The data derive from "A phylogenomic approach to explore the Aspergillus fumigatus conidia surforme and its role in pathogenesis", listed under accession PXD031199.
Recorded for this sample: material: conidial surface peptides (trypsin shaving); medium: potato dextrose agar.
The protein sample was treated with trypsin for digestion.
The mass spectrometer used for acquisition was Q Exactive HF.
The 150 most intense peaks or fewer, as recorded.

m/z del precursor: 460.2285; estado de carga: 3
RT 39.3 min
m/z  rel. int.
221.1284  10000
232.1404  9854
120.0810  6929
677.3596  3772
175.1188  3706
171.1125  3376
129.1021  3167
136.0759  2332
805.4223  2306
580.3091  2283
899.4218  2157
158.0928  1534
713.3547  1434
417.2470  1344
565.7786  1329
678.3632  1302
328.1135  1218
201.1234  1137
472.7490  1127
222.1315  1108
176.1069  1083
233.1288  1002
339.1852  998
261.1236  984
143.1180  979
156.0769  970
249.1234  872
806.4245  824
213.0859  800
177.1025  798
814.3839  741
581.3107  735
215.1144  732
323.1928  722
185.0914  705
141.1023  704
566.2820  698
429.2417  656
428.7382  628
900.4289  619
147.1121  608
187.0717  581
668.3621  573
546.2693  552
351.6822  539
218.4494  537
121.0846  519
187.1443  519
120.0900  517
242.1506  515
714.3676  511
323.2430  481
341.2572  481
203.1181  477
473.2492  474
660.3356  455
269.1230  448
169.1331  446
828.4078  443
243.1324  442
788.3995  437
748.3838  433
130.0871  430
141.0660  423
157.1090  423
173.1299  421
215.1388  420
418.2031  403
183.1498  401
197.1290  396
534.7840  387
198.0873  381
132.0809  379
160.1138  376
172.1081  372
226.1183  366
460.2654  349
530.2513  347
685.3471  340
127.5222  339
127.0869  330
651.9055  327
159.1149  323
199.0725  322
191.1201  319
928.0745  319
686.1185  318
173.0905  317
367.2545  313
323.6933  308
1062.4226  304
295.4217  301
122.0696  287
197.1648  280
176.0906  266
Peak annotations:
y1 +R: 175.1188
y2 +G: 232.1404
y4 +AD: 418.2031
y5 +Q: 546.2693
y6++ +R: 351.6822
y8++ +LE: 472.7490
y10++ +AD: 565.7786
b2 +TF: 249.1234
y1-H2O: 157.1090
y1-NH3: 158.0928
y2-NH3: 215.1144
y7-NH3: 814.3839
a2: 221.1284
int. AD: 187.0717
int. LE-CO: 215.1388
int. LE: 243.1324
imm. F: 120.0810
imm. F iso1: 121.0846
a2 iso1: 222.1315
y8++ iso1: 473.2492
y10++ iso1: 566.2820
Suggested sequence: TFADLERQADGR
Assignment confidence: confident
Other possibilities: none in contention
PTMs: none
Molecular formula: C57H91N19O21
Matched intensity: 43%